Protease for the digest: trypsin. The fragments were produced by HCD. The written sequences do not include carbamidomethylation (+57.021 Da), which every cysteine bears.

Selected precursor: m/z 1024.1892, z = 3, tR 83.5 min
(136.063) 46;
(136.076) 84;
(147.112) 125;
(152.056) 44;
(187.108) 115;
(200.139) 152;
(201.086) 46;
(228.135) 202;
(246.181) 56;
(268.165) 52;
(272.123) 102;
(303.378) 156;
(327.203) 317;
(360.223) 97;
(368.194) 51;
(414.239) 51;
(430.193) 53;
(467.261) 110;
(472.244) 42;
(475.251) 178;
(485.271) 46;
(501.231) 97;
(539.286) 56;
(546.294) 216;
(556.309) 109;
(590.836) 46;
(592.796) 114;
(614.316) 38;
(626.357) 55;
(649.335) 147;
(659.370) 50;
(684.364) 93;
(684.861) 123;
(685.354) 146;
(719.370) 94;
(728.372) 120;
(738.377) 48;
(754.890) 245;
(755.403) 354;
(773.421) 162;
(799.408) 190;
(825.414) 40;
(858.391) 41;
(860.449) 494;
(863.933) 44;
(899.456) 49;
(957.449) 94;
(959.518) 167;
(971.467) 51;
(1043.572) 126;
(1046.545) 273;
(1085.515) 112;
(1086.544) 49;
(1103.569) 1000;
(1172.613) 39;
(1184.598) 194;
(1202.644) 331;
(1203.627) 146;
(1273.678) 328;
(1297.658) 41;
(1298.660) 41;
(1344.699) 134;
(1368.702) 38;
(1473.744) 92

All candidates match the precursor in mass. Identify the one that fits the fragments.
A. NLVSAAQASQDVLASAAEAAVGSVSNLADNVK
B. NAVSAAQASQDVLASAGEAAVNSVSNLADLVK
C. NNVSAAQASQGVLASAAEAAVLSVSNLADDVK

NLVSAAQASQDVLASAAEAAVGSVSNLADNVK, candidate A. Matched b and y ions per candidate: 26 for A, 2 for B and 3 for C.

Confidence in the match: 0.99
Annotation: 147.112: y1, 187.108: internal VS, 200.139: a2, 201.086: internal AE, 228.135: b2, 246.181: y2, 272.123: internal AAE, 327.203: b3, 360.223: y3, 414.239: b4, 430.193: internal SQDV, 467.261: b5-H2O, 475.251: y4, 485.271: b5, 539.286: b6-NH3, 546.294: y5, 556.309: b6, 659.370: y6, 684.364: b7, 728.372: y15-H2O(2+), 738.377: b8-NH3, 755.403: b8, 773.421: y7, 799.408: y17-H2O(2+), 825.414: b9-NH3, 860.449: y8, 959.518: y9, 1046.545: y10, 1085.515: b11, 1086.544: y11-NH3, 1103.569: y11, 1184.598: b12, 1202.644: y12, 1273.678: y13, 1297.658: b13, 1298.660: b13 13C, 1344.699: y14, 1368.702: b14, 1473.744: y15